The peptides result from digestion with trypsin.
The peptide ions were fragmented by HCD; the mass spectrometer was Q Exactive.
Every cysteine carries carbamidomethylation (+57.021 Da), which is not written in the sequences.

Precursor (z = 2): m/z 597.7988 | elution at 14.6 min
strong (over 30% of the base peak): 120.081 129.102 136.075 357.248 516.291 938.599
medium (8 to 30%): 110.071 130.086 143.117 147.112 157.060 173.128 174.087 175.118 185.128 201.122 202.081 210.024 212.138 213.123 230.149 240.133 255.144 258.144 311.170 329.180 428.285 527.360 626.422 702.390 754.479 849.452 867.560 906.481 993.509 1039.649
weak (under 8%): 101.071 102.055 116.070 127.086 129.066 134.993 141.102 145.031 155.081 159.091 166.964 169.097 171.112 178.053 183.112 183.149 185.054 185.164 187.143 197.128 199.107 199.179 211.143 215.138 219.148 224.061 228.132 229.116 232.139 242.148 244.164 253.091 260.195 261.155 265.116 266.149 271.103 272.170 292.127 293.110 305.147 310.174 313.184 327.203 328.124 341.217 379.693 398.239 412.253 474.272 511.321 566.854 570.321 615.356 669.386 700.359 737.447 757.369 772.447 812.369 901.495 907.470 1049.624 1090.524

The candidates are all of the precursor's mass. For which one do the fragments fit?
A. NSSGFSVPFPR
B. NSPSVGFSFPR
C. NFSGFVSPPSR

NSSGFSVPFPR, option A. Matched b and y ions: 9 for A, 4 for B and 1 for C.

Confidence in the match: 99%
Fragment assignments: imm F at 120.08, a2 at 174.09, y1 at 175.12, b2-NH3 at 185.05, b2 at 202.08, y2-NH3 at 255.14, b3-H2O at 271.10, y2 at 272.17, int. SGF at 292.13, b4-H2O at 328.12, y4 at 516.29, y5 at 615.36, y6 at 702.39, y7 at 849.45, y8 at 906.48, y9 at 993.51